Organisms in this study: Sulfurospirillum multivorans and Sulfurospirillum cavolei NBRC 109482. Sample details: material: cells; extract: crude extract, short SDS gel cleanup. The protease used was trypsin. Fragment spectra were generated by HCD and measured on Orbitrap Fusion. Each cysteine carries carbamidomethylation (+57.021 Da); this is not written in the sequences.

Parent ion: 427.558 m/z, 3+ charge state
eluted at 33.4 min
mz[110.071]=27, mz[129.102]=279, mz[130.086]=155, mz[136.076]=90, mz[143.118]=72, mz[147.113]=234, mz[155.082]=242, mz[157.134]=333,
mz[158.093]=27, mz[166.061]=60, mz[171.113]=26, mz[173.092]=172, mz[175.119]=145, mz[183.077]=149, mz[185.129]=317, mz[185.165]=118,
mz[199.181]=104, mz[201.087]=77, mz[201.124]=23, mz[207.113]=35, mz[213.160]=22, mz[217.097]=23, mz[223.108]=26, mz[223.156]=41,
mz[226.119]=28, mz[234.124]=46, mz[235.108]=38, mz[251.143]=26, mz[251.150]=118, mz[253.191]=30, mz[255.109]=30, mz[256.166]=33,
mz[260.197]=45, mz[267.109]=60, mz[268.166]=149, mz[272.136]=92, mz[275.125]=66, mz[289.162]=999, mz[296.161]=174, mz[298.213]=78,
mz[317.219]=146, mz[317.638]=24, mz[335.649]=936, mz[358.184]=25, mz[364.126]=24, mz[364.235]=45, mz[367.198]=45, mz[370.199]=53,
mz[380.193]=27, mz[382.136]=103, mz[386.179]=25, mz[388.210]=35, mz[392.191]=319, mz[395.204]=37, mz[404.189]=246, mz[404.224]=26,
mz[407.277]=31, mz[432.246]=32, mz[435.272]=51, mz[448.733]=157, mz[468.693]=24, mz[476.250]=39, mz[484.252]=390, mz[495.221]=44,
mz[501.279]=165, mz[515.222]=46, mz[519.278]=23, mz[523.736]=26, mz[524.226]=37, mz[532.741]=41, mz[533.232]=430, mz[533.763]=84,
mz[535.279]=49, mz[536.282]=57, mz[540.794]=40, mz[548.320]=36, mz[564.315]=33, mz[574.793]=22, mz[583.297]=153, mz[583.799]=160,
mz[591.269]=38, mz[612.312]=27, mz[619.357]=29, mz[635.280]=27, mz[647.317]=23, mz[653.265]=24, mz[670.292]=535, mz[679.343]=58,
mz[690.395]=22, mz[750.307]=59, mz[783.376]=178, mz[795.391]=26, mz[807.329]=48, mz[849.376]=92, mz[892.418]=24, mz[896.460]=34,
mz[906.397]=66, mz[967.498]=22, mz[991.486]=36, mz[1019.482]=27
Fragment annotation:
175.119: y1
289.162: y2
404.189: y3
533.232: y4
670.292: y5
335.649: y5++
783.376: y6
392.191: y6++
896.460: y7
448.733: y7++
967.498: y8
484.252: y8++
540.794: y9++
201.087: b2
158.093: y1-NH3
272.136: y2-NH3
386.179: y3-H2O
515.222: y4-H2O
653.265: y5-NH3
183.077: b2-H2O
296.161: b3-H2O
367.198: b4-H2O
173.092: a2
157.134: AI-CO internal
185.129: AI internal
223.156: IH-CO internal
251.150: IH internal
256.166: AIA internal
267.109: HE internal
298.213: IAL internal
364.126: HEN(+0.98)-H2O internal
364.235: LIH internal
380.193: IHE internal
382.136: HEN(+0.98) internal
435.272: ALIH internal
495.221: IHEN(+0.98) internal
110.071: immonium H
ID: EAIALIHEN(+0.98)NR (99%)
Elemental formula: C54H89N17O19
Intensity explained: 63%
Cleavages seen: 9 of 10
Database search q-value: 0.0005
Protein match: Fumarate reductase flavoprotein subunit (frdA, A0AA86AJI6)